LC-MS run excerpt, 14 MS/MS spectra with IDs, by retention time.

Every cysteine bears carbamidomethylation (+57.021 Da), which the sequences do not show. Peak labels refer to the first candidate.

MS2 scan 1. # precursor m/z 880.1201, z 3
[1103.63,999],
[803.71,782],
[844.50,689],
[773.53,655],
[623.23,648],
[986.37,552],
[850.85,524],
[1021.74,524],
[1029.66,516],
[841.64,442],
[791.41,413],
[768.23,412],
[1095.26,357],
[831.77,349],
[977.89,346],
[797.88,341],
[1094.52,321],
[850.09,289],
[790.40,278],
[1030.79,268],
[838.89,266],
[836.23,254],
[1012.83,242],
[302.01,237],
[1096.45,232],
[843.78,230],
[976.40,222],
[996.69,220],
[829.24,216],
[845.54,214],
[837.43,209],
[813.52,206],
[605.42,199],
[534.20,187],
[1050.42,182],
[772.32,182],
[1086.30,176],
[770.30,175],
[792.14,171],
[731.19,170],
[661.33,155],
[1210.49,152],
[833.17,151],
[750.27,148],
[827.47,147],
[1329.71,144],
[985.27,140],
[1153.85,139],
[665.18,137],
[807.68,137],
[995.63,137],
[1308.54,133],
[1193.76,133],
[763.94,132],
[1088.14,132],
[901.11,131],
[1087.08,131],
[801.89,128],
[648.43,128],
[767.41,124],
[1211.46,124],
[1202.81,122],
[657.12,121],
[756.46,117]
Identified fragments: {"b3": 302.01, "b14++": 767.41, "b22+++": 807.68, "b15++": 831.77, "y23+++": 841.64, "y16++": 901.11, "y9": 976.40, "y18++": 986.37, "y19++": 1029.66, "b21++": 1153.85, "b22++": 1210.49, "b12": 1308.54, "y12": 1329.71}
Leading candidate: DDAMFSGLKKSKPKKSNKSNNNQA at M+1 (fairly high, 90%)
Calculated monoisotopic mass: 2636.3340 Da; Matched intensity: 19%; Backbone bonds with an ion: 10 of 23

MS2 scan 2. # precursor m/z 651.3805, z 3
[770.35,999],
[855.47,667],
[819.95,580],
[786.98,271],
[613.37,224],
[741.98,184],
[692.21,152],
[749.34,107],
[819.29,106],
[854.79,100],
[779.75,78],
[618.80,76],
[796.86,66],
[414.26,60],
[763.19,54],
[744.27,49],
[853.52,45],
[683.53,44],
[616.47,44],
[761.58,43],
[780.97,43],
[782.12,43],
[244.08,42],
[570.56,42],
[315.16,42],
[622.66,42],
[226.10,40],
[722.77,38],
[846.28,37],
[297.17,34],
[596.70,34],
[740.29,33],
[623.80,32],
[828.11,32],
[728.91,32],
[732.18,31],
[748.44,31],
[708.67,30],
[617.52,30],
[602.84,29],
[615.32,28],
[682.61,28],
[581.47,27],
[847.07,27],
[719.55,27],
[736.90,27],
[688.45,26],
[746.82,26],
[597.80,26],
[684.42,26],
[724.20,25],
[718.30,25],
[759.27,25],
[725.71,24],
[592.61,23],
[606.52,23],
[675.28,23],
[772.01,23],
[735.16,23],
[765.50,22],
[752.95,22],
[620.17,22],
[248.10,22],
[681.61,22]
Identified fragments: {"b2": 244.08, "y2": 248.10, "b3": 315.16, "b4": 414.26, "y18+++": 613.37, "y13++": 692.21, "y15++": 770.35, "y16++": 819.95, "y17++": 855.47}
Leading candidate: DKAVGVQANSPRGVVLITK (fairly high, 90%)
Calculated monoisotopic mass: 1951.1215 Da; Matched intensity: 53%; Backbone bonds with an ion: 6 of 18

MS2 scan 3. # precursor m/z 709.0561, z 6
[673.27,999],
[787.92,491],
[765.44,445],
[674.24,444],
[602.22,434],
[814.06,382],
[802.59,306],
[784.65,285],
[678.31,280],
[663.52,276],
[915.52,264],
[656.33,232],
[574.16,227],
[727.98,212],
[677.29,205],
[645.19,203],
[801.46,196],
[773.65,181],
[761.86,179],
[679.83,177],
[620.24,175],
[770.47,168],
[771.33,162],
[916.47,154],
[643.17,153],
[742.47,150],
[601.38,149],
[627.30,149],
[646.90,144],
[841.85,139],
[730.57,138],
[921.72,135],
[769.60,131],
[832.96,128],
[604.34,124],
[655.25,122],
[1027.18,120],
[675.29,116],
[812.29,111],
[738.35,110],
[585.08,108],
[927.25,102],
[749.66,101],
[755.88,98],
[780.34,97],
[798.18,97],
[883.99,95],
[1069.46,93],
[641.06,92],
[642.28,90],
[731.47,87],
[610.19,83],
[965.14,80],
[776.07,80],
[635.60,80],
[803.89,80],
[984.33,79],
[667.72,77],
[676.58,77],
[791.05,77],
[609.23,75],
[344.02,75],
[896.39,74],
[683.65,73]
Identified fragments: {"y5": 601.38, "y6": 730.57, "b7": 742.47, "y7": 801.46, "y23+++": 814.06, "y8": 915.52, "y8 iso1": 916.47}
Leading candidate: DAKINEAKKRFNEHKEKLGAIRGGGSLQEKNAELRAEL at M+1 (fairly high, 85%) / none of these (very low, 15%)
Calculated monoisotopic mass: 4247.2887 Da; Matched intensity: 13%; Backbone bonds with an ion: 6 of 37

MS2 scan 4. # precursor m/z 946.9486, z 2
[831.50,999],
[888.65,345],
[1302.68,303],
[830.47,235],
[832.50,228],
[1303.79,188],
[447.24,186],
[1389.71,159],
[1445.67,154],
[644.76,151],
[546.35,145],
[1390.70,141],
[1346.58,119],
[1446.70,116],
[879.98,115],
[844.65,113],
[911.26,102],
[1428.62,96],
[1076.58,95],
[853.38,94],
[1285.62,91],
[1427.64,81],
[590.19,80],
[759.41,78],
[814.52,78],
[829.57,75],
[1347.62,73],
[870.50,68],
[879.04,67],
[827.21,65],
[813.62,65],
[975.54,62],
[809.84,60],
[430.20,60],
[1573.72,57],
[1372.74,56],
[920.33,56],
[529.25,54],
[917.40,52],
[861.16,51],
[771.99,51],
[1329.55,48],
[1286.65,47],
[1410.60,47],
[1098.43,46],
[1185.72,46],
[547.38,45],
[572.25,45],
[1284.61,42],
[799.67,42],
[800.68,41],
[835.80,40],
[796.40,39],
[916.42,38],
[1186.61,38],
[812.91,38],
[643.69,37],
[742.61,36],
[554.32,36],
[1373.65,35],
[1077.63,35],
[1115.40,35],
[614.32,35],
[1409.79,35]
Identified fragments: {"y4-NH3": 430.20, "y4": 447.24, "y5-NH3": 529.25, "y5": 546.35, "y5 iso1": 547.38, "b6-H2O": 572.25, "b6": 590.19, "y7": 759.41, "b16++ or y16-H2O++": 844.65, "y16++": 853.38, "y8-H2O": 870.50, "y17-H2O++": 879.98, "y8": 888.65, "b9": 917.40, "y9": 975.54, "y10": 1076.58, "y10 iso1": 1077.63, "b11-H2O": 1115.40, "y12-H2O": 1284.61, "y12-NH3": 1285.62, "y12-NH3 iso1": 1286.65, "y12": 1302.68, "y12 iso1": 1303.79, "b13-NH3": 1329.55, "b13": 1346.58, "b13 iso1": 1347.62, "y13-NH3": 1372.74, "y13-NH3 iso1": 1373.65, "y13": 1389.71, "y13 iso1": 1390.70, "b14-H2O": 1427.64, "b14-NH3": 1428.62, "b14": 1445.67, "b14 iso1": 1446.70, "b15": 1573.72}
Leading candidate: DASTQSPETSENVVKNSV at M+1 (high, 99%)
Calculated monoisotopic mass: 1890.8807 Da; Matched intensity: 55%; Backbone bonds with an ion: 10 of 17

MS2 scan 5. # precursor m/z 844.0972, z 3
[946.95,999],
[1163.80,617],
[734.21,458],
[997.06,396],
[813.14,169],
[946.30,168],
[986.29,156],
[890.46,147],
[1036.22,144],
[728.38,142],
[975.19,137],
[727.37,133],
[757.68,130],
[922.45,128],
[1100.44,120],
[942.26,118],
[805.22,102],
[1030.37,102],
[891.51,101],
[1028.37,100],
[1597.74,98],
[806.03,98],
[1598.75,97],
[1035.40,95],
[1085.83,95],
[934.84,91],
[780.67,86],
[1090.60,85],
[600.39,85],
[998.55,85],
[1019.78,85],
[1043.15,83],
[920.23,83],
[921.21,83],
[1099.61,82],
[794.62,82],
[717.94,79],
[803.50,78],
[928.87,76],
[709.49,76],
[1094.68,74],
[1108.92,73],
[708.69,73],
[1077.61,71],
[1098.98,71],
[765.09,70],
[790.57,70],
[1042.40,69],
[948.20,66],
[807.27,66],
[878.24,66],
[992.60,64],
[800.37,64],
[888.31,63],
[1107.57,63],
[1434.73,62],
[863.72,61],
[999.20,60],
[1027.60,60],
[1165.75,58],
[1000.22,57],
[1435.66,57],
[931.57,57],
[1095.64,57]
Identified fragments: {"b13++": 717.94, "b7": 727.37, "y19+++": 734.21, "b14-H2O++": 790.57, "y7": 803.50, "y21+++": 805.22, "b15++": 863.72, "b8": 890.46, "b8 iso1": 891.51, "y8": 931.57, "b17++ or y17++": 986.29, "b18++": 1042.40, "y9-NH3": 1077.61, "y9": 1094.68, "y9 iso1": 1095.64, "b19++": 1098.98, "y19++": 1100.44, "b10": 1107.57, "y10": 1165.75, "b13": 1434.73, "b13 iso1": 1435.66, "b14": 1597.74, "b14 iso1": 1598.75}
Leading candidate: DVDARVAYGCQQAYKMNILKKG at M+2 (fairly high, 95%)
Calculated monoisotopic mass: 2527.2675 Da; Matched intensity: 30%; Backbone bonds with an ion: 11 of 21

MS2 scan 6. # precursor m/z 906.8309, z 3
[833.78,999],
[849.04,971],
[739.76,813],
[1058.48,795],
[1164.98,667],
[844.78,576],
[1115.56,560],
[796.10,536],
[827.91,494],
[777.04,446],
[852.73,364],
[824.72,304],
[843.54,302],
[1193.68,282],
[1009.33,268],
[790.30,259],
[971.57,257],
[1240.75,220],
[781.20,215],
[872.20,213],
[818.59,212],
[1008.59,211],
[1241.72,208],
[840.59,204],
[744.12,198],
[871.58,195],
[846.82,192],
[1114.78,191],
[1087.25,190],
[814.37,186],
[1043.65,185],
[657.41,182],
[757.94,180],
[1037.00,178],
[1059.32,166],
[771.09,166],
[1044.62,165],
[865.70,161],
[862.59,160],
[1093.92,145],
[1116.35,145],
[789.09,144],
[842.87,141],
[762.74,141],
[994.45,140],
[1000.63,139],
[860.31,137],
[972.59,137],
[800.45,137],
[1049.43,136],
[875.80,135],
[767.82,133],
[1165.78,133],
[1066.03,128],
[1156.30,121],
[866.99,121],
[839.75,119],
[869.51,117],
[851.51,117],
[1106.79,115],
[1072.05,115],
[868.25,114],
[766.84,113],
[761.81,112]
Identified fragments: {"b7": 657.41, "b14++": 739.76, "b22+++": 777.04, "b23+++": 796.10, "b24+++": 833.78, "b8": 843.54, "b16++ or y25+++": 844.78, "b25+++": 852.73, "b9": 971.57, "b9 iso1": 972.59, "b19++": 1008.59, "b20++": 1058.48, "b21++": 1115.56, "b22++": 1164.98, "y13": 1240.75, "y13 iso1": 1241.72}
Leading candidate: DAVRSGAWKGYTGKPIKSIVNVGIGGS at M+1 (fairly high, 85%) / none of these (very low, 15%)
Calculated monoisotopic mass: 2716.4660 Da; Matched intensity: 45%; Backbone bonds with an ion: 11 of 26

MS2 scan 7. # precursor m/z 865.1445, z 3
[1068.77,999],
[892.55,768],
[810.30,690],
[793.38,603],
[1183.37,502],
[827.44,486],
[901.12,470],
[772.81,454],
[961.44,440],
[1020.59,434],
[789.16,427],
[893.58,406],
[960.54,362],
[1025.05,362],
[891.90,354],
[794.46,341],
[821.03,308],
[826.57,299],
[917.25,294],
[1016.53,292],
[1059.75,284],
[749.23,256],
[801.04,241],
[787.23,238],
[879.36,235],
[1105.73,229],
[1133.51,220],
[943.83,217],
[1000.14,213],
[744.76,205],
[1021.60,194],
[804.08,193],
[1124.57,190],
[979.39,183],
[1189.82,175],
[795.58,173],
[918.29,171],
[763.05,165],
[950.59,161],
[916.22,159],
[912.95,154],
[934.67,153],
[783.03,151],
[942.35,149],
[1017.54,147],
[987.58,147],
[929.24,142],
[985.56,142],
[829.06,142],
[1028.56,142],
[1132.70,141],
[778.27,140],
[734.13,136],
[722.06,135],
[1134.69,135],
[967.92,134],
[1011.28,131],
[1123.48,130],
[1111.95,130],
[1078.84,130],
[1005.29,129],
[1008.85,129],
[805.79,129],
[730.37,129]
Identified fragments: {"b12++": 730.37, "y13++": 744.76, "y20+++": 789.16, "y7": 793.38, "y7 iso1": 794.46, "y14++": 801.04, "y8": 892.55, "y8 iso1": 893.58, "b16++": 929.24, "y16++": 960.54, "y9": 1020.59, "y9 iso1": 1021.60, "y17++": 1025.05, "b9": 1105.73, "y10": 1133.51, "y10 iso1": 1134.69}
Leading candidate: DITQSKYRLPQELKVGTREALF at M+1 (fairly high, 95%)
Calculated monoisotopic mass: 2591.4071 Da; Matched intensity: 31%; Backbone bonds with an ion: 10 of 21

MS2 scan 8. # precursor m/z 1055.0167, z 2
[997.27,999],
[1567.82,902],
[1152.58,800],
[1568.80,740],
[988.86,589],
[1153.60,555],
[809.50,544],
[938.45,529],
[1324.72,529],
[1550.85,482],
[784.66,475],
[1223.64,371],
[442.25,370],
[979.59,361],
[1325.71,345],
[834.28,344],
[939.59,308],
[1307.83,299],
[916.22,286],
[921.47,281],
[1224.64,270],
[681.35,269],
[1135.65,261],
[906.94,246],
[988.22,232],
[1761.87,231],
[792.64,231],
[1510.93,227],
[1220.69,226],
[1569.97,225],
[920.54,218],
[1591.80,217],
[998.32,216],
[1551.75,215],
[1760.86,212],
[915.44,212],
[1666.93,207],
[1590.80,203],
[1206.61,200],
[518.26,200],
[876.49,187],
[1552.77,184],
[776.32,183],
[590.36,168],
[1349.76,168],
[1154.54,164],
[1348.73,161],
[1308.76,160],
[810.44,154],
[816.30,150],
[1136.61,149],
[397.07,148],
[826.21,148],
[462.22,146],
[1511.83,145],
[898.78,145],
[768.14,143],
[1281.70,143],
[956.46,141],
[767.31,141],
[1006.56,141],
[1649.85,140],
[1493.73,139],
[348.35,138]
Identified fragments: {"b3": 442.25, "y5": 518.26, "y6": 681.35, "b7-NH3": 767.31, "y15++": 784.66, "y7": 809.50, "y7 iso1": 810.44, "y16++": 834.28, "y17++": 915.44, "y8-H2O": 920.54, "y8-NH3": 921.47, "y8": 938.45, "y8 iso1": 939.59, "b9": 956.46, "y18++": 997.27, "y10-NH3": 1135.65, "y10-NH3 iso1": 1136.61, "y10": 1152.58, "y10 iso1": 1153.60, "y11-NH3": 1206.61, "y11": 1223.64, "y11 iso1": 1224.64, "y12": 1324.72, "y12 iso1": 1325.71, "y14-NH3": 1493.73, "y14": 1510.93, "y14 iso1": 1511.83, "y15": 1567.82, "y15 iso1": 1568.80, "b14": 1590.80, "b14 iso1": 1591.80, "y16-NH3": 1649.85, "y16": 1666.93, "b16": 1760.86, "b16 iso1": 1761.87}
Leading candidate: DYYVGGETATLEKYGLKSN at M+1 (high, 99%)
Calculated monoisotopic mass: 2107.0110 Da; Matched intensity: 66%; Backbone bonds with an ion: 13 of 18

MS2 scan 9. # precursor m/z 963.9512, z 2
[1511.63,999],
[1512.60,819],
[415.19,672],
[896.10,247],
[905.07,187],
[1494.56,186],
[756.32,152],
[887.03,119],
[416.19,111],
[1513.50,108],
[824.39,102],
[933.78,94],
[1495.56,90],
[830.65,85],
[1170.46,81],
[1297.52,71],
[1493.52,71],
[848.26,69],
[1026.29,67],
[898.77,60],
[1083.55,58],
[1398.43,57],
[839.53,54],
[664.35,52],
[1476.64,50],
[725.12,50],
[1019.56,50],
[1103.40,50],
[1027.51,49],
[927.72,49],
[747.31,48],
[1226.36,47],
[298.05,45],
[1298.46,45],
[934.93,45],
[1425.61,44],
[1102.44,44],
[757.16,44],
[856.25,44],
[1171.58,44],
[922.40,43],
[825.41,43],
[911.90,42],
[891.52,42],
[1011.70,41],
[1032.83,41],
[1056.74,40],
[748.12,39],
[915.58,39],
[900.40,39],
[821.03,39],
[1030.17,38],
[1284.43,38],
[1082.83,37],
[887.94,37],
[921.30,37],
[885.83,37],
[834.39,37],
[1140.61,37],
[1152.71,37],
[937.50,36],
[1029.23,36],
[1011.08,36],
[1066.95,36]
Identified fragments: {"y4": 415.19, "y4 iso1": 416.19, "b6": 664.35, "y7": 756.32, "y7 iso1": 757.16, "y15++": 821.03, "b7": 824.39, "b17-H2O++": 896.10, "y9": 900.40, "b17++": 905.07, "b8-H2O": 921.30, "b8-NH3": 922.40, "b9": 1026.29, "b10": 1083.55, "y11": 1102.44, "b11": 1170.46, "b11 iso1": 1171.58, "b12": 1284.43, "b13": 1398.43, "y13": 1425.61, "b14-H2O": 1493.52, "b14-NH3": 1494.56, "b14-NH3 iso1": 1495.56, "b14": 1511.63, "b14 iso1": 1512.60}
Leading candidate: DVASKYCDSGSNNIPSLV at M+1 (high, 99%)
Calculated monoisotopic mass: 1924.8837 Da; Matched intensity: 69%; Backbone bonds with an ion: 11 of 17

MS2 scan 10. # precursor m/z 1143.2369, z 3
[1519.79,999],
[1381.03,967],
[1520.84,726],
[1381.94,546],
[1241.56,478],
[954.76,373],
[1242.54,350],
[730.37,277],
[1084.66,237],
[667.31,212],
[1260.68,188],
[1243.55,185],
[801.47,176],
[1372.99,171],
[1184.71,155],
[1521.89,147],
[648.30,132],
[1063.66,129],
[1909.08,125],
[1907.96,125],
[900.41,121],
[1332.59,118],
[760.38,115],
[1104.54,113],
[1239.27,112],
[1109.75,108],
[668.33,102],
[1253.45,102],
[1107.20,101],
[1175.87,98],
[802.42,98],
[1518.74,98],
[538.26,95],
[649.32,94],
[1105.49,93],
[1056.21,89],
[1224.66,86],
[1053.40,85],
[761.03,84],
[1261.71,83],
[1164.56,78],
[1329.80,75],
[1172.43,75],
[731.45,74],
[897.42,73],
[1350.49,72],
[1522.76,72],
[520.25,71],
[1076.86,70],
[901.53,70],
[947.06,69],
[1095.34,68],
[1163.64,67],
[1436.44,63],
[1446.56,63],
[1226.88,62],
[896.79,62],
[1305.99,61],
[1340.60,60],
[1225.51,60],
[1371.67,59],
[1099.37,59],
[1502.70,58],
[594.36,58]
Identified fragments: {"b4-H2O": 520.25, "b4": 538.26, "b5": 667.31, "b5 iso1": 668.33, "y7": 730.37, "y7 iso1": 731.45, "y15++": 760.38, "y8": 801.47, "y8 iso1": 802.42, "b17++": 897.42, "y9": 900.41, "y9 iso1": 901.53, "b18++": 954.76, "y10": 1063.66, "y32+++": 1104.54, "y11": 1164.56, "b12": 1260.68, "b12 iso1": 1261.71, "a13": 1329.80, "y27++": 1332.59, "y28-H2O++": 1371.67, "y28++": 1381.03, "y29-H2O++": 1436.44, "y15-NH3": 1502.70, "y30++": 1518.74, "y15": 1519.79, "y15 iso1": 1520.84, "b18": 1907.96, "b18 iso1": 1909.08}
Leading candidate: DFKFEPPTGAGLPSKGYDPGSNTYVAPSSVNVK at M+1 (fairly high, 85%) / none of these (very low, 15%)
Calculated monoisotopic mass: 3425.6780 Da; Matched intensity: 57%; Backbone bonds with an ion: 13 of 32

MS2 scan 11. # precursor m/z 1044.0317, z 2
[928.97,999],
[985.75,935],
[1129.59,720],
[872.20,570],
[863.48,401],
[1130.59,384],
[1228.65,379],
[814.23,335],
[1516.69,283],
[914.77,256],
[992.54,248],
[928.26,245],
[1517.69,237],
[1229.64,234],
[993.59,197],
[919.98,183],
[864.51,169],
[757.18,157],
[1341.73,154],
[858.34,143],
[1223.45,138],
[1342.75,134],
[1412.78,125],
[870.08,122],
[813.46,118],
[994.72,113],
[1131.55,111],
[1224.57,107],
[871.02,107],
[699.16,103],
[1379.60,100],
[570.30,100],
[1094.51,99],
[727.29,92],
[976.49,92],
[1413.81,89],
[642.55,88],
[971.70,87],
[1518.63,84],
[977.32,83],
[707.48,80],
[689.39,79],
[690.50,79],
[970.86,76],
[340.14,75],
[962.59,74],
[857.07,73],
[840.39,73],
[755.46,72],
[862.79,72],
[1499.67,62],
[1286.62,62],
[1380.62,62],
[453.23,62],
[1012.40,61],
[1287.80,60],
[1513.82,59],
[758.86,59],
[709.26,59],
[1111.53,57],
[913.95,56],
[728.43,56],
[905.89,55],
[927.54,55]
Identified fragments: {"y5": 570.30, "y6-H2O": 689.39, "y6": 707.48, "b8-H2O": 727.29, "b8-H2O iso1": 728.43, "b14++": 758.86, "y14++": 814.23, "b9-H2O": 840.39, "b9": 858.34, "y7": 863.48, "y7 iso1": 864.51, "y18++": 985.75, "y8": 992.54, "y8 iso1": 993.59, "b11": 1094.51, "y9-H2O": 1111.53, "y9": 1129.59, "y9 iso1": 1130.59, "b12": 1223.45, "b12 iso1": 1224.57, "y10": 1228.65, "y10 iso1": 1229.64, "y11": 1341.73, "y11 iso1": 1342.75, "b13": 1379.60, "b13 iso1": 1380.62, "y12": 1412.78, "y12 iso1": 1413.81, "b14-NH3": 1499.67, "y13": 1513.82, "b14": 1516.69, "b14 iso1": 1517.69}
Leading candidate: DDGGDLTALVHERHPELLV at M+1 (high, 99%)
Calculated monoisotopic mass: 2085.0491 Da; Matched intensity: 59%; Backbone bonds with an ion: 11 of 18

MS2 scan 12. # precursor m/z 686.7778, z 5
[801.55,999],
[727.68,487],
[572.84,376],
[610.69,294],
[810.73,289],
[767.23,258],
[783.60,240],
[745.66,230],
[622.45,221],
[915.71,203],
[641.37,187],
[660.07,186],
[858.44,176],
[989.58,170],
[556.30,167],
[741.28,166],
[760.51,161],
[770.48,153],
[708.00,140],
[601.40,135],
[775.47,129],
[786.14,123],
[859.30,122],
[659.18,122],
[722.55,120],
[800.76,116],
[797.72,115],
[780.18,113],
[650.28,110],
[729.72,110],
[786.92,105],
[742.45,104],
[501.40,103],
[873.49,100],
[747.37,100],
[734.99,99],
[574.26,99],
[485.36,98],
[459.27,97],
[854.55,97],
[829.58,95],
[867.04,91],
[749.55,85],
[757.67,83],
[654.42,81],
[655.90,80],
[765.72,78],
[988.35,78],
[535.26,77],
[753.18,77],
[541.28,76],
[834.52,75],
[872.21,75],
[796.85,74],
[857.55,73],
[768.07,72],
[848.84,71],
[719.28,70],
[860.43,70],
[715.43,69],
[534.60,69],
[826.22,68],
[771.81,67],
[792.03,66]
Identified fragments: {"b14+++": 572.84, "y5": 654.42, "y12++": 727.68, "y6": 741.28, "y7": 854.55, "y14++": 857.55, "b14++": 858.44}
Leading candidate: DLSQKIMQHLDRHLIFPLLEFLSLRQTH at M+1 (fairly high, 95%)
Calculated monoisotopic mass: 3427.8551 Da; Matched intensity: 16%; Backbone bonds with an ion: 5 of 27

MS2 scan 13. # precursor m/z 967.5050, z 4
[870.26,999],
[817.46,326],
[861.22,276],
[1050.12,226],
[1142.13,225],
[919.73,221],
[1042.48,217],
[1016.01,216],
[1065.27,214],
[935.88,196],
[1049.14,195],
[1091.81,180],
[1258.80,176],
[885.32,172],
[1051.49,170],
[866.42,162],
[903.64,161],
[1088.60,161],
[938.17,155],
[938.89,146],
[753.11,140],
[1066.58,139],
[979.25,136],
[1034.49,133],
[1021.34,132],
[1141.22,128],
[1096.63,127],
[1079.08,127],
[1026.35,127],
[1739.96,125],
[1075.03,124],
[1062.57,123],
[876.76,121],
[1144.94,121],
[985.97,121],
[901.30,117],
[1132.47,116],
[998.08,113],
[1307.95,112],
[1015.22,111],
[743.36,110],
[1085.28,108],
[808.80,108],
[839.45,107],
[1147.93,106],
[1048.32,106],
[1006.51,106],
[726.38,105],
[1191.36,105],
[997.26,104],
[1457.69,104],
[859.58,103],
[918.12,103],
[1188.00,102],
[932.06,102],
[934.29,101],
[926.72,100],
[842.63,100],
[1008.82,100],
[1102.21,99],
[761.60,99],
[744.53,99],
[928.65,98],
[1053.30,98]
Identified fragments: {"b7-NH3": 726.38, "b7": 743.36, "y8": 866.42, "y16++": 870.26, "b19++": 1015.22, "y19++": 1049.14, "b10": 1066.58, "y21++": 1141.22, "y24++": 1307.95, "y13": 1457.69}
Leading candidate: DSLQGKNPILSVVSFLAKMVPPSSFTQKSSAKEEES at M+1 (fairly high, 85%) / none of these (very low, 15%)
Calculated monoisotopic mass: 3864.9819 Da; Matched intensity: 22%; Backbone bonds with an ion: 9 of 35

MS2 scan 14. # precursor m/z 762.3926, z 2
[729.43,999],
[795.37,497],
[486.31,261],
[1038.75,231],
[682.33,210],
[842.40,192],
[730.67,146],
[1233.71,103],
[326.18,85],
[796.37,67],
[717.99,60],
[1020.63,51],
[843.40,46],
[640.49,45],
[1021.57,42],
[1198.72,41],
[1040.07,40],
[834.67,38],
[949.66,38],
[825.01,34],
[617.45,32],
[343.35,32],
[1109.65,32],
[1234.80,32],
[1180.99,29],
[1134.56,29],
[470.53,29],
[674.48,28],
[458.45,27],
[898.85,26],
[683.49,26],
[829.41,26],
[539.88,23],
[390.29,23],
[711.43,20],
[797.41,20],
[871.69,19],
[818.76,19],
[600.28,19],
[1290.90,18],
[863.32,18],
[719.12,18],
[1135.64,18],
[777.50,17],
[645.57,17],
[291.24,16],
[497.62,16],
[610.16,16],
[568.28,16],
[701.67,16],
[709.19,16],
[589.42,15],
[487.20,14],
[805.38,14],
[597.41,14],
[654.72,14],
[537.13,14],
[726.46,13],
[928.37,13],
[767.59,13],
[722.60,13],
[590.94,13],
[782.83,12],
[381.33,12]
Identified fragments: {"b3": 326.18, "y5": 390.29, "b4": 486.31, "b4 iso1": 487.20, "b6": 682.33, "b6 iso1": 683.49, "y8-H2O": 711.43, "y8": 729.43, "b7": 795.37, "b7 iso1": 796.37, "y9": 842.40, "y9 iso1": 843.40, "y11-H2O": 1020.63, "y11": 1038.75, "b10": 1134.56, "b10 iso1": 1135.64, "y12": 1198.72, "b11": 1233.71, "b11 iso1": 1234.80}
Leading candidate: [Delta:H(2)C(2)]-DALCPVLPELVGGSA (fairly high, 85%) / none of these (very low, 15%)
Calculated monoisotopic mass: 1522.7701 Da; Matched intensity: 72%; Backbone bonds with an ion: 6 of 14

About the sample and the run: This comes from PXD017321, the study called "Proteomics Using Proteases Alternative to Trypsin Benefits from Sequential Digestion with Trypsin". The sample originates from Schizosaccharomyces pombe OY26. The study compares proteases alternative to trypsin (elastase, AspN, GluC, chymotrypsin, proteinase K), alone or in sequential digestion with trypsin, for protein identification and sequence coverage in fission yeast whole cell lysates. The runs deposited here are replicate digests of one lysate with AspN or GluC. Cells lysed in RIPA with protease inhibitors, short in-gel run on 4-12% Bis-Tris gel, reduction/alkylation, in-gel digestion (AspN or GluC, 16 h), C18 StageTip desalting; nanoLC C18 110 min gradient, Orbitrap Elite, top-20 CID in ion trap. Sample conditions: strain: oy26; material: whole cell lysate; extract: in-gel digest with AspN. Protein cleavage by Asp-N. Precursors were fragmented using CID; instrument: LTQ Orbitrap Elite. The fragment scans are low resolution (about ±0.5 m/z).